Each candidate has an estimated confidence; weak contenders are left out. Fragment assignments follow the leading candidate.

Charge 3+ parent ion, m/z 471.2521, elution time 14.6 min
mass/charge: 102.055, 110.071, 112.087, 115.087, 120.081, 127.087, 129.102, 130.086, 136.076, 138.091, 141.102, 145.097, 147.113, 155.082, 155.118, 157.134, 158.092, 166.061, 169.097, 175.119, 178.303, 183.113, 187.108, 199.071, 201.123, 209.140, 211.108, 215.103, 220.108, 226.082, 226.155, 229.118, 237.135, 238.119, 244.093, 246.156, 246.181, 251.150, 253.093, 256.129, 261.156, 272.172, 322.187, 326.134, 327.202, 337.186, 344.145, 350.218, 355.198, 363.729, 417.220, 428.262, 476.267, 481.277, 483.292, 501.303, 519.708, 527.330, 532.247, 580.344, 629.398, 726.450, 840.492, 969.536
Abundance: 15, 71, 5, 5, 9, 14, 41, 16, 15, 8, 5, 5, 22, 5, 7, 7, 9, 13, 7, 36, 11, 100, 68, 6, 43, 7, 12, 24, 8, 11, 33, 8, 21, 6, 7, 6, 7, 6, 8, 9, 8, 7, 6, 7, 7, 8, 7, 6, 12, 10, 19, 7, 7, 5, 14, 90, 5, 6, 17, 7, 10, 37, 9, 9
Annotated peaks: 501.303 [y5], 201.123 [a2], 129.102 [y1-H2O], 726.450 [y7], 147.113 [y1], 130.086 [y1-NH3], 102.055 [a1], 483.292 [y5-H2O], 355.198 [int(PGTV)], 211.108 [b2-H2O], 629.398 [y6], 363.729 [y7^2], 256.129 [int(PGT)], 840.492 [y8], 969.536 [y9], 229.118 [b2], 580.344 [int(PKPGTV)], 326.134 [b3-H2O], 246.181 [y2], 344.145 [b3], 476.267 [y9-H2O^2], 238.119 [int(PGT-H2O)], 481.277 [int(PKPGT)]
ID: EVDVENPKPGTVK - almost certain
Share of listed intensity explained: 39% | Cleavages seen: 9 of 12 | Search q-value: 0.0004 | Source protein: Alpha-2-macroglobulin (O3P69_017494, A0AAW0TWQ8) | Residues the ladder does not order: E1-V2, P9-T11

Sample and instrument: The sample analysed here came from Scylla paramamosain. The enzyme used for digestion was trypsin. Fragmentation was carried out by HCD, with Orbitrap Fusion Lumos as the instrument.